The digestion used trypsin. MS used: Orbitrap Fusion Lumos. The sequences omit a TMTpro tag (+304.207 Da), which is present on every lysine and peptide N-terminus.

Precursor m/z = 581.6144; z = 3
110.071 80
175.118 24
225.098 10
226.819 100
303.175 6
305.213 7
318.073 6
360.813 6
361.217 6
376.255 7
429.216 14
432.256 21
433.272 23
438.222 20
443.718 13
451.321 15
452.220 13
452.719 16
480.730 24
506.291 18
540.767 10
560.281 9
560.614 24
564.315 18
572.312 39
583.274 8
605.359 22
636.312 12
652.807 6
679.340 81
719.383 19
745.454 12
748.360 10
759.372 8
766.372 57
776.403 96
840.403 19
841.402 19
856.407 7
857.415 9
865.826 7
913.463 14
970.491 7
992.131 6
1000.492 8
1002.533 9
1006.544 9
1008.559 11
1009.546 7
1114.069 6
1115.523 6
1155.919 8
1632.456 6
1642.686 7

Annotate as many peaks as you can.
y1 175.12, y3 361.22, y4 432.26, y6 636.31, y8 840.40, b1 376.26, b2 433.27, b3 564.32, b4 679.34, b5 766.37, b6^2+ 452.22, b7^2+ 480.73, y6-CH4SO 572.31, y7-CH4SO 719.38, y8-CH4SO 776.40, y9-CH4SO 913.46, y10-CH4SO 1000.49, y11-CH4SO 1115.52, b5-H2O 748.36, p-CH4SO^3+ 560.28, immonium H 110.07, tag ion 305.21, y8 M+1 841.40

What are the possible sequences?
AGMDSHGFGM[Oxidation]ASVR
Estimated confidence: 0.99

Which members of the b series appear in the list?
b1, b2, b3, b4, b5, b6 and b7.

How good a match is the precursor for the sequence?
Taking 581.6140 as the calculated m/z, the error equals +0.7 ppm.

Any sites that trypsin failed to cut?
Missed cleavages: none.

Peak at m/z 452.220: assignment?
Ion: b6^2+. m/z: 452.220. Corresponds to the first 6 residues (AGMDSH), charge 2+.